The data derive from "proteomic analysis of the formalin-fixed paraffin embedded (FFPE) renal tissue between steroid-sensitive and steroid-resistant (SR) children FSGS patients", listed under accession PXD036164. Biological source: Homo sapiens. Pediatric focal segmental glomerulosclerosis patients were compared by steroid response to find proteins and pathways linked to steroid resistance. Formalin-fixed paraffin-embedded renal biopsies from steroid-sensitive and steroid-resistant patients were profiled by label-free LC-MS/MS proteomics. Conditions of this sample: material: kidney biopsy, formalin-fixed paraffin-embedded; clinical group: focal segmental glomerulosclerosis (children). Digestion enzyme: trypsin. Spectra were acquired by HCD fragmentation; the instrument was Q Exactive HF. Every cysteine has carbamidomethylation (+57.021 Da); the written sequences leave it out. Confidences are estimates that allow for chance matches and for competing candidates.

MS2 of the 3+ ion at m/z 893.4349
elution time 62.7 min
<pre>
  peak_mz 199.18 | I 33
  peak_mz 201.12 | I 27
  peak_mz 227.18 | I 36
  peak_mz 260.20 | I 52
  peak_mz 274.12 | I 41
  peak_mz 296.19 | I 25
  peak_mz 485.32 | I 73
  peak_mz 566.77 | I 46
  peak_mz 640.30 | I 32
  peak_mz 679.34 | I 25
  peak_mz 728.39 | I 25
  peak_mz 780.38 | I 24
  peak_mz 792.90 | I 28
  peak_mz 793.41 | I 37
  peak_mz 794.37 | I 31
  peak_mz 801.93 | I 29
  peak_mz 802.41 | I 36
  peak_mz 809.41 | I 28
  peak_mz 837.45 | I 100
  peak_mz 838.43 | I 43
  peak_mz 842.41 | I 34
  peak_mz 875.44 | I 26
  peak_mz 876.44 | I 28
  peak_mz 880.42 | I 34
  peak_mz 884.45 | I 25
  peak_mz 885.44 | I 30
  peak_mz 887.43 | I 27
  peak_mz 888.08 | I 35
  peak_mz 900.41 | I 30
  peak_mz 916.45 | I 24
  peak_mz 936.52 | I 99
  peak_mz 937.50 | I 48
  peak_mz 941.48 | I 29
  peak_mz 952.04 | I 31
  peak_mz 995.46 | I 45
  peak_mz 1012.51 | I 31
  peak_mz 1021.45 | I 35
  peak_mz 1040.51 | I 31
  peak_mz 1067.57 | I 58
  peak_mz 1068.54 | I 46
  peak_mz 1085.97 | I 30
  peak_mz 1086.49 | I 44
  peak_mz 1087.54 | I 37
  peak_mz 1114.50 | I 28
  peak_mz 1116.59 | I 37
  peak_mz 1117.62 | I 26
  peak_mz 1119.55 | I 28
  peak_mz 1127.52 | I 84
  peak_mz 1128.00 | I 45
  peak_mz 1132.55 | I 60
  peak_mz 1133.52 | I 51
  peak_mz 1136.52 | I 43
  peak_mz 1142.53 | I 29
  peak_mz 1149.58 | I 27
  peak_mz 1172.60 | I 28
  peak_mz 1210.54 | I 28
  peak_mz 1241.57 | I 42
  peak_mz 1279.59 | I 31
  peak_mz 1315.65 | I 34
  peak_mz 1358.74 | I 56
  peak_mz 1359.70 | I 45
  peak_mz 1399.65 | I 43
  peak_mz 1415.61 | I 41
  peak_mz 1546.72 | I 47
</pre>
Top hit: unidentified
Neutral mass: 2677.283 Da